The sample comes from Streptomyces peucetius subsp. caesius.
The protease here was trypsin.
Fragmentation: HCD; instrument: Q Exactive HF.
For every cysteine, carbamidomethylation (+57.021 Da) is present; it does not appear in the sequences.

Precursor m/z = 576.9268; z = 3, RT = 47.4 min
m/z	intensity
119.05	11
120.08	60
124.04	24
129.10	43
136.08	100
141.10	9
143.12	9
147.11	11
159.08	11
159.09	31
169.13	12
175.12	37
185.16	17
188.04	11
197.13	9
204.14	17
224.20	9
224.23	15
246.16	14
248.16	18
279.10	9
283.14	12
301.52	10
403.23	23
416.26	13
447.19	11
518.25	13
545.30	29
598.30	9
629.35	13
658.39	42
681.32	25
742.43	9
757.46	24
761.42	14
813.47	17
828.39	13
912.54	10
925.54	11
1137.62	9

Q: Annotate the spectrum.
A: 147.11 y1 +K; 204.14 y2 +G; 403.23 y4 +AQ; 518.25 y5 +D; 681.32 y6 +Y; 828.39 y7 +F; 447.19 b4; 129.10 y1-H2O; 197.13 b2-CH4SO; 120.08 immonium F; 136.08 immonium Y

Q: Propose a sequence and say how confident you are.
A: LM(ox)DAYQYFYDAQGK
Certainty: 99%

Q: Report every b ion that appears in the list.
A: b4.

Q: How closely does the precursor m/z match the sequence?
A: From the calculated m/z, 576.9240, an error of +4.9 ppm follows.